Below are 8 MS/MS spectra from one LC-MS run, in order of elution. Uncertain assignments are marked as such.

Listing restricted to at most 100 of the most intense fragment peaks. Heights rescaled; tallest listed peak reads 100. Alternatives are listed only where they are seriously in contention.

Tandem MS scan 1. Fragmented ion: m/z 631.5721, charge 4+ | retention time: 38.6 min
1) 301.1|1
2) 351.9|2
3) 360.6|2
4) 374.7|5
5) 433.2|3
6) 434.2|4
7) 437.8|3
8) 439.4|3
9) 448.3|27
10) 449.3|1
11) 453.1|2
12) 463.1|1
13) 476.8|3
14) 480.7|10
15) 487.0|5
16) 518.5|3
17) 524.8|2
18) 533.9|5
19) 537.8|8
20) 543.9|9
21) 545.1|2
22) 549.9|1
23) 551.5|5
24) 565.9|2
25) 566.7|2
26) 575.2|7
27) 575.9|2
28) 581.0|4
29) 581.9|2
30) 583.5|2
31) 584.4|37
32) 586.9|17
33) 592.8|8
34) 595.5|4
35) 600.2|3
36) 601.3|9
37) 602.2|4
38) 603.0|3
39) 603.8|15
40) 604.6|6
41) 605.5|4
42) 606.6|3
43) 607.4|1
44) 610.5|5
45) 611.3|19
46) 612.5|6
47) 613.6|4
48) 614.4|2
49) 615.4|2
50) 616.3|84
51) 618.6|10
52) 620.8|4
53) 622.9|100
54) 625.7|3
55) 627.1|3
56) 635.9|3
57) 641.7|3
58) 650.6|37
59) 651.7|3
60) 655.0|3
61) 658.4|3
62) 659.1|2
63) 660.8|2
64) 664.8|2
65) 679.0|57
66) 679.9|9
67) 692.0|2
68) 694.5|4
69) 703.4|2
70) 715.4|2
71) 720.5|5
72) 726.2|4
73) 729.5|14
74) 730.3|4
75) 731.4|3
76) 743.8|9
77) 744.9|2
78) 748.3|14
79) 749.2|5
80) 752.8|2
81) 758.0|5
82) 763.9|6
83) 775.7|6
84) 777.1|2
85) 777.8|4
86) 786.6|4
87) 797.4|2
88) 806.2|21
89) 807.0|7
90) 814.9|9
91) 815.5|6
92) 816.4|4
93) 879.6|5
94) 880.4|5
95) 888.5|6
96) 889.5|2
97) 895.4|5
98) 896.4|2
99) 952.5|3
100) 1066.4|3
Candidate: (+229.16)-GEQGFM(+15.99)GNTGPTGAVGDRGP(+15.99)K(+229.16), likely, 70%
What each peak is:
650.6	y11++
679.0	y12++
729.5	y13++
814.9	y15++
543.9	y15+++
601.3	b4
748.3	b5
895.4	b6
448.3	b6++
952.5	b7
1066.4	b8
603.8	b10-H2O++
584.4	b9++ or b4-NH3
592.8	y16+++ or y10-H2O++
602.2	b4 13C
749.2	b5 13C
896.4	b6 13C

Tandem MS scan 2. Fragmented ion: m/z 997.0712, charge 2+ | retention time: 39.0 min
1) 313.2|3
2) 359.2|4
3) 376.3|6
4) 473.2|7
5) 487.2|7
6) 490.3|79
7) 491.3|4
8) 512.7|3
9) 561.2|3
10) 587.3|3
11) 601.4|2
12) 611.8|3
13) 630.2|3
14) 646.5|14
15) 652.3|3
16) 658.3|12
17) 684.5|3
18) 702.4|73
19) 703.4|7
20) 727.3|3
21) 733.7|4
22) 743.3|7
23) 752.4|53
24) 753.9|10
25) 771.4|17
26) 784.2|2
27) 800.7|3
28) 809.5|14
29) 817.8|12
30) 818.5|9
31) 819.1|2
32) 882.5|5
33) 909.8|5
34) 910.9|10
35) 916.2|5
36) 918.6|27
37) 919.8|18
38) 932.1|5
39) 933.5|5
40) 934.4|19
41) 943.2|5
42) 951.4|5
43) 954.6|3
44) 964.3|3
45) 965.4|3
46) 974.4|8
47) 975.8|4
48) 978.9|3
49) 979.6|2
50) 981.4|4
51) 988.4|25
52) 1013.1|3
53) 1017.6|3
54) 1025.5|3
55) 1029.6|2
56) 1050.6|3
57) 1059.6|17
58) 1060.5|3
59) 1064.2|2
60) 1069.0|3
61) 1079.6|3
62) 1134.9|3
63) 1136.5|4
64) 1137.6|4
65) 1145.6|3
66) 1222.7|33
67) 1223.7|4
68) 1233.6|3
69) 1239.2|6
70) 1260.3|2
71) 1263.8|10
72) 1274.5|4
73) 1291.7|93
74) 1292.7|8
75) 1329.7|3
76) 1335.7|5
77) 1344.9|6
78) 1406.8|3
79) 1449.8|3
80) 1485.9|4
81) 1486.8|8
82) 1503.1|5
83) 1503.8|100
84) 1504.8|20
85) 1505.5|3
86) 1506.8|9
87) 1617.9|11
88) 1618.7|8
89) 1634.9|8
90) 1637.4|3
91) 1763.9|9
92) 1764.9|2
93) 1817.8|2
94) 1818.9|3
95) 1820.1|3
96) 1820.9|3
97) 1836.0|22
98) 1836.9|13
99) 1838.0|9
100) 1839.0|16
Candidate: (+229.16)-EQGNIYK(+229.16)PN(+0.98)NK(+229.16), confident, 98%
Modifications: a TMT 6/10/11-plex tag on the N-terminus, a TMT 6/10/11-plex tag on K7, deamidation on N9 and a TMT 6/10/11-plex tag on K11
Chemical formula: C80[13C]12H148N19[15N]3O26
Intensity explained: 67%
Source protein: Caveolin-1 (CAV1, Q03135)
Species: Homo sapiens
What each peak is:
376.3	y1
490.3	y2
702.4	y4
1059.6	y5
1222.7	y6
611.8	y6++
1335.7	y7
1449.8	y8
1506.8	y9
753.9	y9++
1634.9	y10
817.8	y10++
487.2	b2
658.3	b4
771.4	b5
934.4	b6
1291.7	b7
646.5	b7++
1503.8	b9
752.4	b9++
1617.9	b10
473.2	y2-NH3
587.3	y3-H2O
1485.9	b9-H2O
1486.8	b9-NH3
630.2	a4
1263.8	a7
988.4	precursor-H2O++
491.3	y2 13C
703.4	y4 13C
1060.5	y5 13C
1223.7	y6 13C
1292.7	b7 13C
1504.8	b9 13C
1618.7	b10 13C

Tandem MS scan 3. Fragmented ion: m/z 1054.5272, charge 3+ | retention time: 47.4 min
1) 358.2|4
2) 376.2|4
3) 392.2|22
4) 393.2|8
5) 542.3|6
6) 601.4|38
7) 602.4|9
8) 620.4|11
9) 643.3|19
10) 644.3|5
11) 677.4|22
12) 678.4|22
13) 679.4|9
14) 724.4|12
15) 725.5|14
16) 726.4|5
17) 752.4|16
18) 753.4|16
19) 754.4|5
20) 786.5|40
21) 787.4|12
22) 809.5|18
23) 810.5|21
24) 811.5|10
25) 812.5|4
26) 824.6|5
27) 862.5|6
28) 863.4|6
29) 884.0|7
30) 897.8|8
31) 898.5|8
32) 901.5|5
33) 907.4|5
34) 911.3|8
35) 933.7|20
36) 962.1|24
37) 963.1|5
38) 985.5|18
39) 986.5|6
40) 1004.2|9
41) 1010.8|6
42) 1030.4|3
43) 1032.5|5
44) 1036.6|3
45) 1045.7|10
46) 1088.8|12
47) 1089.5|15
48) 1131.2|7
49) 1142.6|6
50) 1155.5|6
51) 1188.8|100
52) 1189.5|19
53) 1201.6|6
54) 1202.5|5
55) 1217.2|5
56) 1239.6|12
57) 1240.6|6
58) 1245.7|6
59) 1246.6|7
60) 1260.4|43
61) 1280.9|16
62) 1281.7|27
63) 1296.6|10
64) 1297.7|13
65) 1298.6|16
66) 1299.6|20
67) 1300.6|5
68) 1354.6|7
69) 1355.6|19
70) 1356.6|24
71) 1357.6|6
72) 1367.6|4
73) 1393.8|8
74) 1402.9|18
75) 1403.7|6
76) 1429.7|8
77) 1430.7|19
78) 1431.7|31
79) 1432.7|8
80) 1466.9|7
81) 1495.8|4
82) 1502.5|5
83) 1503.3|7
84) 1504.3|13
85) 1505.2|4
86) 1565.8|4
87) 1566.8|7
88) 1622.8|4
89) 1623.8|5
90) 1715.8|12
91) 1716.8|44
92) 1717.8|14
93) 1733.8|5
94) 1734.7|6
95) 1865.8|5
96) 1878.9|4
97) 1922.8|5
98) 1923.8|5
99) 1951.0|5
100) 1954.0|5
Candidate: (+229.16)-GAP(+15.99)GDRGEP(+15.99)GPP(+15.99)GPAGFAGPP(+15.99)GADGQPGAK(+229.16), likely, 65%
What each peak is:
376.2	y1
601.4	y4
786.5	y6
901.5	y7
1142.6	y10
1239.6	y11
620.4	y11++
1296.6	y12
1367.6	y13
1004.2	y20++
1032.5	y21++
1089.5	y22++
1260.4	y25++
1402.9	y28++
358.2	b2
643.3	b5
985.5	b8
1155.5	b10
824.6	b16++
1865.8	b18
933.7	b18++
1922.8	b19
962.1	b19++
1010.8	b20++
1131.2	b23++
1188.8	b24++
1217.2	b25++
1280.9	b26++
897.8	b17++ or y27+++
602.4	y4 13C
644.3	b5 13C
787.4	y6 13C
986.5	b8 13C
1240.6	y11 13C
1923.8	b19 13C

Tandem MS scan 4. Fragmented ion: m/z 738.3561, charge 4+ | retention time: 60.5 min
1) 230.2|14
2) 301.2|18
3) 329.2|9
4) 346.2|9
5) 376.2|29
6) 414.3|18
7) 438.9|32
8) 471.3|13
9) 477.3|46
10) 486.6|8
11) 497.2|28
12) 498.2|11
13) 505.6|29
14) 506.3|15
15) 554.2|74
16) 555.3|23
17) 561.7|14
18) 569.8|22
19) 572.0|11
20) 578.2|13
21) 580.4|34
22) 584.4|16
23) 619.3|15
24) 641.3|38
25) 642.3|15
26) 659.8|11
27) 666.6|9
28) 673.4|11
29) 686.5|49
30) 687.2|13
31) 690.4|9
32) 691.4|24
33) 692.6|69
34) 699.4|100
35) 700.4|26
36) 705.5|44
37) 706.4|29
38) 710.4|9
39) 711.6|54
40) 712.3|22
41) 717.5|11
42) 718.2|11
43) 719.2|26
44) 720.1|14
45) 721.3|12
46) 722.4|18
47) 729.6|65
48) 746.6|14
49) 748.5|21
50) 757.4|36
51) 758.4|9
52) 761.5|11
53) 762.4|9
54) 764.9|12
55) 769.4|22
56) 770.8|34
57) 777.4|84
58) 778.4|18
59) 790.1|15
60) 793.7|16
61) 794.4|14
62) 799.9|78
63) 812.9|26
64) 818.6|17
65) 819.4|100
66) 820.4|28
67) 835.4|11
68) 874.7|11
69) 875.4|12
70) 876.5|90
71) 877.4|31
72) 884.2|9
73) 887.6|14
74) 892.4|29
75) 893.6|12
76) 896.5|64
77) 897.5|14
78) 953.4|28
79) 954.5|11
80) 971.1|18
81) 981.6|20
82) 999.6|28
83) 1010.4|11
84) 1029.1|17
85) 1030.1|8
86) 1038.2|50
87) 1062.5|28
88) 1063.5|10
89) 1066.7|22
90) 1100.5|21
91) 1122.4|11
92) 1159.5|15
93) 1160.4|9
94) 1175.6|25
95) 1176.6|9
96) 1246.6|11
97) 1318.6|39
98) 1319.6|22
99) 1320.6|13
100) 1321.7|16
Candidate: (+229.16)-GFSGLQGP(+15.99)P(+15.99)GPP(+15.99)GSP(+15.99)GEQGPSGASGPAGPR, likely, 65%
What each peak is:
329.2	y3
497.2	y5
554.2	y6
641.3	y7
712.3	y8
769.4	y9
953.4	y11
477.3	y11++
1010.4	y12
719.2	y16++
896.5	y20++
981.6	y22++
1038.2	y23++
1066.7	y24++
578.2	b4
691.4	b5
819.4	b6
876.5	b7
1159.5	b10
971.1	b18++
999.6	b19++
673.4	b5-H2O
498.2	y5 13C
555.3	y6 13C
642.3	y7 13C
820.4	b6 13C
877.4	b7 13C
954.5	y11 13C
1160.4	b10 13C

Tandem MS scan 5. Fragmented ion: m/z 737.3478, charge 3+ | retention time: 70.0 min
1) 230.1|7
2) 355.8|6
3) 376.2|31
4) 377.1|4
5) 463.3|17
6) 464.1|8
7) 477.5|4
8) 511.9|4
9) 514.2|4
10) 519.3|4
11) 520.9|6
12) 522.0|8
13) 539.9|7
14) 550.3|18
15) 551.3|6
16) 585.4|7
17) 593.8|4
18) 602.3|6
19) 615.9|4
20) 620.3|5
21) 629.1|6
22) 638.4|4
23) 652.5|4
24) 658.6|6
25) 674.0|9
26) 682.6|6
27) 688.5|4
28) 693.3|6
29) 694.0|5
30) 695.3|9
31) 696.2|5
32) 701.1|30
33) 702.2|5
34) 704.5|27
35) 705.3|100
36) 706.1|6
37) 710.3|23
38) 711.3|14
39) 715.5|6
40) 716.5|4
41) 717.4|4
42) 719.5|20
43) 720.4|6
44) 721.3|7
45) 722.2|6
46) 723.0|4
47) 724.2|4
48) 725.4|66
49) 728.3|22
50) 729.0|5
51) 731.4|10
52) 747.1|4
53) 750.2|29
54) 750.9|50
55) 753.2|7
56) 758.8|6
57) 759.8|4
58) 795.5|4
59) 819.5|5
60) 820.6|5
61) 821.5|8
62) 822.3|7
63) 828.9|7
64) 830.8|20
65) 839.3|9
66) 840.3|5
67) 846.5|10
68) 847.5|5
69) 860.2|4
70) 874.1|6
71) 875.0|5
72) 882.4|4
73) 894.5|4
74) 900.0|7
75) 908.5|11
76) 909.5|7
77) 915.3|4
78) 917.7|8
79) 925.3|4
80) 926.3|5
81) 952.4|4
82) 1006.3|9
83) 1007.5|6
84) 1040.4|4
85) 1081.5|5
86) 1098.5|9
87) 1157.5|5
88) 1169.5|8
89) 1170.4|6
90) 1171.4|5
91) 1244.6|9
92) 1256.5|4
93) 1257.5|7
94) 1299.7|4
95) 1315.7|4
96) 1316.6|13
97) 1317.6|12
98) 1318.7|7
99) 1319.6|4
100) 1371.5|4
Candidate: (+229.16)-LLC(+57.02)TEC(+57.02)YSNEC(+57.02)SSK(+229.16) with an M+1 precursor, likely, 75%; (+229.16)-LLC(+57.02)TEC(+57.02)YSN(+0.98)EC(+57.02)SSK(+229.16), unlikely, 25%
Deamidation and a 13C precursor both add about 1 Da.
Source protein: Four and a half LIM domains protein 5 (FHL5, Q5TD97)
Species: Homo sapiens
What each peak is (top candidate):
376.2	y1
463.3	y2
550.3	y3
710.3	y4
839.3	y5
1040.4	y7
602.3	y8++
717.4	b4
846.5	b5
1006.3	b6
1169.5	b7
1256.5	b8
750.2	b10++
830.8	b11++
693.3	y4-NH3
908.5	b13-H2O++
377.1	y1 13C
551.3	y3 13C
711.3	y4 13C
840.3	y5 13C
847.5	b5 13C
1007.5	b6 13C
1170.4	b7 13C

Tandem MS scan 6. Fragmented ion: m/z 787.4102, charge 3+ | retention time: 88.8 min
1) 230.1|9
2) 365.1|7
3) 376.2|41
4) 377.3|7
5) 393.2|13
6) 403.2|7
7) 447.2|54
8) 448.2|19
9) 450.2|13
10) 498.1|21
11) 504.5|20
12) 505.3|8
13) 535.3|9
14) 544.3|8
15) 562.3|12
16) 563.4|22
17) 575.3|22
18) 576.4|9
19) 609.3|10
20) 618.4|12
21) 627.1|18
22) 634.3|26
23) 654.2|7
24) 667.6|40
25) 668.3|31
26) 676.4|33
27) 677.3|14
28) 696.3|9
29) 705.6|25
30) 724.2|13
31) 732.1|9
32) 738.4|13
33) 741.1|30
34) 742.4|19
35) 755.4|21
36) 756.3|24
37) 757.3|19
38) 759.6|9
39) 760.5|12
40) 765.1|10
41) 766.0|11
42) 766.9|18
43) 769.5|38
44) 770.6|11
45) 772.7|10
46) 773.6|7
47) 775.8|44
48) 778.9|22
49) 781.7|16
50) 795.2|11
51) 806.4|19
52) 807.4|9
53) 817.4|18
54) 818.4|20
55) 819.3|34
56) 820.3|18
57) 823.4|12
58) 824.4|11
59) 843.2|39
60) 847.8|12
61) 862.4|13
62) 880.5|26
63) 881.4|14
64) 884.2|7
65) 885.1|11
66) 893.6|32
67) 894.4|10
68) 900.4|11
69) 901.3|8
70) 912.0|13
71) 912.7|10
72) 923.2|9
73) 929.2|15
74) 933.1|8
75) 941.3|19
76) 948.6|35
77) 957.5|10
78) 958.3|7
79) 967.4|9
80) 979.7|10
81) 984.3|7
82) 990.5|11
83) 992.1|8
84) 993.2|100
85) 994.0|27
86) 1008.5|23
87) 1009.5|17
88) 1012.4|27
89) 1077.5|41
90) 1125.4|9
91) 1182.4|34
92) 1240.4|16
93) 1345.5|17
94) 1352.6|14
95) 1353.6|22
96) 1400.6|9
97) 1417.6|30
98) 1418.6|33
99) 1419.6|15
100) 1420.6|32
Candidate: (+229.16)-AAVN(+0.98)GYSGSDTVGAGFTQAK(+229.16), likely, 75%
What each peak is:
376.2	y1
447.2	y2
575.3	y3
676.4	y4
823.4	y5
880.5	y6
1008.5	y8
806.4	b6
1352.6	b12
705.6	b13++
741.1	b14++
769.5	b15++
843.2	b16++
893.6	b17++
957.5	b18++
993.2	b19++
862.4	y6-H2O
990.5	y8-H2O
618.4	b11-H2O++
760.5	b15-H2O++
948.6	b18-H2O++
781.7	precursor-H2O+++
377.3	y1 13C
448.2	y2 13C
576.4	y3 13C
677.3	y4 13C
807.4	b6 13C
881.4	y6 13C
1009.5	y8 13C

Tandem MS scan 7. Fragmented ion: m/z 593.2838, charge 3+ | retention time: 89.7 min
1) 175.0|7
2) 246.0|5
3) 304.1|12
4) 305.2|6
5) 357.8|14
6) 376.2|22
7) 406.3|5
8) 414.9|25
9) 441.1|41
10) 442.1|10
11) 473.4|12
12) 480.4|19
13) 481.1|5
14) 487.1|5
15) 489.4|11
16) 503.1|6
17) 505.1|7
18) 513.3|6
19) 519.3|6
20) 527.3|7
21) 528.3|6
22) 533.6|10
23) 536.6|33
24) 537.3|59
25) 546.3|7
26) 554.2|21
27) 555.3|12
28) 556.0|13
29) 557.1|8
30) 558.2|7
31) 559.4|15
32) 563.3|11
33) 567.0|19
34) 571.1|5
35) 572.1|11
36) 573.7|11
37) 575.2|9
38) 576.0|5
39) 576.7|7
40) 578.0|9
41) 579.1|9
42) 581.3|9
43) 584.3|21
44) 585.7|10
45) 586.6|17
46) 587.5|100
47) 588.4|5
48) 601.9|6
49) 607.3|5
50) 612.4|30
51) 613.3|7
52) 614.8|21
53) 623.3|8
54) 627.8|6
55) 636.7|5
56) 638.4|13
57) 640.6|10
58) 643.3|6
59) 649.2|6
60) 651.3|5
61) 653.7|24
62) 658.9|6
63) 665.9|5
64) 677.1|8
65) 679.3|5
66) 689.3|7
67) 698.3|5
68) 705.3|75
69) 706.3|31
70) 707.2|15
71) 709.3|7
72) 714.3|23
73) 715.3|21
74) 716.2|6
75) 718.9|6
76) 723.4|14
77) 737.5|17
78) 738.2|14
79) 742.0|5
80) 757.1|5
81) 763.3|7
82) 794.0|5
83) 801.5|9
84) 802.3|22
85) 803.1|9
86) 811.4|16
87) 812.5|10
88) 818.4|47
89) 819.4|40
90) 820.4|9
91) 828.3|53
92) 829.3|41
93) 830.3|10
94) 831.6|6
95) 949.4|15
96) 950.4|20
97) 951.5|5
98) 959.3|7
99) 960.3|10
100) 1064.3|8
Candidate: (+229.16)-LC(+57.02)SDLMNC(+57.02)LHER with an M+1 precursor, likely, 65%; (+229.16)-LC(+57.02)SDLMN(+0.98)C(+57.02)LHER, unlikely, 20%
Deamidation and a 13C precursor both add about 1 Da.
Source protein: Protein kinase C and casein kinase substrate in neurons protein 2 (PACSIN2, Q9UNF0)
Species: Homo sapiens
What each peak is (top candidate):
175.0	y1
304.1	y2
441.1	y3
554.2	y4
714.3	y5
357.8	y5++
828.3	y6
414.9	y6++
959.3	y7
480.4	y7++
536.6	y8++
705.3	b4
818.4	b5
949.4	b6
612.4	b8++
737.5	b10++
802.3	b11++
442.1	y3 13C
706.3	b4 13C

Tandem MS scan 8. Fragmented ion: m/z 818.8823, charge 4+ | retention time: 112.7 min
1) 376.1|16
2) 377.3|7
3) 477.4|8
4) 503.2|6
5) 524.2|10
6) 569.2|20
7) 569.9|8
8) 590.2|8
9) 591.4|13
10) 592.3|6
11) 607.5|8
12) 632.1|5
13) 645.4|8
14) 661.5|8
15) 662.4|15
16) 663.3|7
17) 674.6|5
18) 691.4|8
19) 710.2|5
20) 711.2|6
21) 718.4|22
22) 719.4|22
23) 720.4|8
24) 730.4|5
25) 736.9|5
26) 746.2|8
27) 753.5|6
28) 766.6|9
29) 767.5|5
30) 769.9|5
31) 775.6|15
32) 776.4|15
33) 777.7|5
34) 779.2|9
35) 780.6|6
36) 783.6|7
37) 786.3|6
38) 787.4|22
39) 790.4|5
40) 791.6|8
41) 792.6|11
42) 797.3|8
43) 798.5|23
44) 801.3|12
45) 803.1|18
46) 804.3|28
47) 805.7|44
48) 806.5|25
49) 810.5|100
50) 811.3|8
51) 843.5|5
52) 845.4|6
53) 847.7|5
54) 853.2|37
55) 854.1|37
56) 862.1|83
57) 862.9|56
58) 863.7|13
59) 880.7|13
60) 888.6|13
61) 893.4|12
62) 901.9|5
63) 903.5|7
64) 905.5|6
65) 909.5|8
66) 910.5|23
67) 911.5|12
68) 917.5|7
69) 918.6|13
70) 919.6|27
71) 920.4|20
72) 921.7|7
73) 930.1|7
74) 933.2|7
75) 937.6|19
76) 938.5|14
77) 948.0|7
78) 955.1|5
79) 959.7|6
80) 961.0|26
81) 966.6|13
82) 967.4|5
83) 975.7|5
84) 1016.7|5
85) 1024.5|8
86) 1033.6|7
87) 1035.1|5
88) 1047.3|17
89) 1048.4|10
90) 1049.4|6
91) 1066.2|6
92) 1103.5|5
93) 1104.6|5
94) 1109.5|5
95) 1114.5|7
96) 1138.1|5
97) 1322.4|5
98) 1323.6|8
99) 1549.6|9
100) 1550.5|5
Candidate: (+229.16)-TC(+57.02)VDVNEC(+57.02)DLNPNIC(+57.02)LSGTC(+57.02)ENTK(+229.16) with an M+1 precursor, likely, 70%; (+229.16)-TC(+57.02)VDVNEC(+57.02)DLN(+0.98)PNIC(+57.02)LSGTC(+57.02)ENTK(+229.16), unlikely, 5%; (+229.16)-TC(+57.02)VDVNEC(+57.02)DLNPN(+0.98)IC(+57.02)LSGTC(+57.02)ENTK(+229.16), unlikely, 5%
Source protein: Fibrillin-1 (FBN1, P35555)
Species: Homo sapiens
What each peak is (top candidate):
376.1	y1
477.4	y2
591.4	y3
862.1	y13++
975.7	y15++
590.2	b3
804.3	b5
1047.3	b7
524.2	b7++
1322.4	b9
718.4	b10++
1549.6	b11
937.6	b14++
786.3	b5-H2O
853.2	y13-H2O++ or y13-NH3++
918.6	y14++ or b6
592.3	y3 13C
1048.4	b7 13C
1550.5	b11 13C

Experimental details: Organism: Homo sapiens. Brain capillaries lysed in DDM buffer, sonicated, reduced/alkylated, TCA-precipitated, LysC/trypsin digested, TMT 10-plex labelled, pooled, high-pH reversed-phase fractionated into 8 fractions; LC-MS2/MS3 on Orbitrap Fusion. The protease used was trypsin. Recorded with CID fragmentation (instrument: Orbitrap Fusion). Low-resolution MS/MS; allow 0.5 m/z on fragment masses.